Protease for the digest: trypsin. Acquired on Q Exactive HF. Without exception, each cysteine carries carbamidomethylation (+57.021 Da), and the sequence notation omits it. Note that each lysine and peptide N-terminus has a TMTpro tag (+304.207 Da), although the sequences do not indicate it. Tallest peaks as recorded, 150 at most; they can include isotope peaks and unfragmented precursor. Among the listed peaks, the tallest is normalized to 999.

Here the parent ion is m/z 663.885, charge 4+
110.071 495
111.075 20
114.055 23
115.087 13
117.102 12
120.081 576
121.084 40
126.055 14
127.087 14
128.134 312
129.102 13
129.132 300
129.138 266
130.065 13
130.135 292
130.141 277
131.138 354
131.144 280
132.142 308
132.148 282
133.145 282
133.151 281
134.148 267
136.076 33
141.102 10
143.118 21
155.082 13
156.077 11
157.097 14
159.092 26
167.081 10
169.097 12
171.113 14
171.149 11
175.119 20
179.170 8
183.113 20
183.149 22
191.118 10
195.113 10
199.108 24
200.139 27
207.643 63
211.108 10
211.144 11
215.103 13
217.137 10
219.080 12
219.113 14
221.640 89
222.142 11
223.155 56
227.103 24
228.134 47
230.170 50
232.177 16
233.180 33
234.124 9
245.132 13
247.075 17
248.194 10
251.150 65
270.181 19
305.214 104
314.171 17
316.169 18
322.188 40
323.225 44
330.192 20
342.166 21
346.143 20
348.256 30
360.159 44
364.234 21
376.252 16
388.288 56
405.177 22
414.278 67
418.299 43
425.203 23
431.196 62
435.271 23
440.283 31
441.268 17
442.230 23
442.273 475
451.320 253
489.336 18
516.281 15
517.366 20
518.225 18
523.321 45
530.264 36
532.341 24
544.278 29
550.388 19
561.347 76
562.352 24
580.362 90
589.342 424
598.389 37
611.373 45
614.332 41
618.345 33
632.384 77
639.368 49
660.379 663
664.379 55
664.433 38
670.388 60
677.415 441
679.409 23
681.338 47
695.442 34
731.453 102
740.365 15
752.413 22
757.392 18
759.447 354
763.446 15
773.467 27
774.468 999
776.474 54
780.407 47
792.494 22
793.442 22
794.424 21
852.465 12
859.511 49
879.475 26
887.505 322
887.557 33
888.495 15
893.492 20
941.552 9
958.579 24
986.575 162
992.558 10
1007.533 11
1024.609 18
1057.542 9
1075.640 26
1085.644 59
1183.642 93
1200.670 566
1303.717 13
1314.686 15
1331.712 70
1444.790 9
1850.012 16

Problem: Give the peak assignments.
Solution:
mz,ion
451.320,y1
580.362,y2
677.415,y3
774.468,y4
887.557,y5
1024.609,y6
442.273,b1
221.640,b1 2+
589.342,b2
660.379,b3
759.447,b4
887.505,b5
986.575,b6
1085.644,b7
1200.670,b8
1331.712,b9
1444.790,b10
562.352,y2-H2O
435.271,y5-H2O 2+
1183.642,b8-NH3
1314.686,b9-NH3
414.278,a1
561.347,a2
632.384,a3
731.453,a4
859.511,a5
958.579,a6
1303.717,a9
143.118,internal AV-CO
171.113,internal AV
183.149,internal LP-CO
191.118,internal FA-CO
195.113,internal PP
199.108,internal PE-CO
200.139,internal VQ-CO
211.144,internal LP
215.103,internal VD
217.137,internal ML-CO
219.080,internal DM-CO
219.113,internal FA
223.155,internal LH-CO
227.103,internal PE
228.134,internal VQ
245.132,internal ML
247.075,internal DM
251.150,internal LH
314.171,internal VVD
316.169,internal MLA
322.188,internal ALH
346.143,internal VDM
360.159,internal DML
364.234,internal LHL
431.196,internal DMLA
442.230,internal QVVD
110.071,immonium H
120.081,immonium F
305.214,whole tag
128.134,reporter
129.132,reporter
129.138,reporter
130.135,reporter
130.141,reporter
131.138,reporter
131.144,reporter
132.142,reporter
132.148,reporter
133.145,reporter
133.151,reporter
134.148,reporter
111.075,immonium H isotope
121.084,immonium F isotope
222.142,b1 2+ isotope

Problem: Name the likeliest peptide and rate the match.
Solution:
1. HFAVQVVDMLALHLPPEK (confidence 0.99)

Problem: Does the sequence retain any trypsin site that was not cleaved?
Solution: None.